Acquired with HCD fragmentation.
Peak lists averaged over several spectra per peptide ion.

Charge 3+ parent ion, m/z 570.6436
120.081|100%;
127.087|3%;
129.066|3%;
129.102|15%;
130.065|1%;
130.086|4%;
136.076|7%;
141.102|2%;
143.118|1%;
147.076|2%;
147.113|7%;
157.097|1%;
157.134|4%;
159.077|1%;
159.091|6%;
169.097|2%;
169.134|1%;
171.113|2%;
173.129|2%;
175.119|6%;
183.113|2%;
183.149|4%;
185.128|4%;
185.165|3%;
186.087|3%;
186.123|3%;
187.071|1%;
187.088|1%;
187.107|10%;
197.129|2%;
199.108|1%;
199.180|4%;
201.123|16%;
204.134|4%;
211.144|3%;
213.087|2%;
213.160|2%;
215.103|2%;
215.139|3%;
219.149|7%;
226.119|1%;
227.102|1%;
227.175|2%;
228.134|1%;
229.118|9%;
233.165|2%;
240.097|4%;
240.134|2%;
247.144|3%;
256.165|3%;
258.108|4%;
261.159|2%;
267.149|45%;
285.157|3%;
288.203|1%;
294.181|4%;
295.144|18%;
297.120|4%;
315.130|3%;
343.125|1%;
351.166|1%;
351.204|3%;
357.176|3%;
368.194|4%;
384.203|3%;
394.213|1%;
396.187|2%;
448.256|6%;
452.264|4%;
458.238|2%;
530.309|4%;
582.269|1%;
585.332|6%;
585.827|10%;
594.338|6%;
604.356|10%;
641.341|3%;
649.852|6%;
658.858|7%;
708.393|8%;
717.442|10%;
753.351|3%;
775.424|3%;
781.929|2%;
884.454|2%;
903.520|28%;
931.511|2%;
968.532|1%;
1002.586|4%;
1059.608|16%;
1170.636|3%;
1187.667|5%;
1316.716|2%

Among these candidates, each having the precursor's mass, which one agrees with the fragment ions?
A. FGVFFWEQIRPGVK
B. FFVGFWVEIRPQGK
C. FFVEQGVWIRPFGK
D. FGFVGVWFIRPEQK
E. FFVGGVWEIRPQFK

It's C: FFVEQGVWIRPFGK. The b and y ion matches total 2 for A, 10 for B, 19 for C, 2 for D and 8 for E.

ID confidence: very strong
Ion assignments:
147.11 → y1
204.13 → y2
351.20 → y3
448.26 → y4
604.36 → y5
717.44 → y6
903.52 → y7
452.26 → y7++
1002.59 → y8
1059.61 → y9
530.31 → y9++
1187.67 → y10
594.34 → y10++
1316.72 → y11
658.86 → y11++
708.39 → y12++
781.93 → y13++
295.14 → b2
394.21 → b3
129.10 → y1-H2O
130.09 → y1-NH3
186.12 → y2-H2O
187.11 → y2-NH3
1170.64 → y10-NH3
585.83 → y10-NH3++
649.85 → y11-H2O++
267.15 → a2
157.10 → GV internal
186.09 → QG internal
201.12 → VE-CO internal
219.15 → FV-CO internal
229.12 → VE internal
240.10 → EQ-H2O internal
247.14 → FV internal
258.11 → EQ internal
285.16 → QGV internal
297.12 → EQG-H2O internal
315.13 → EQG internal
357.18 → VEQ internal
120.08 → immonium F
159.09 → immonium W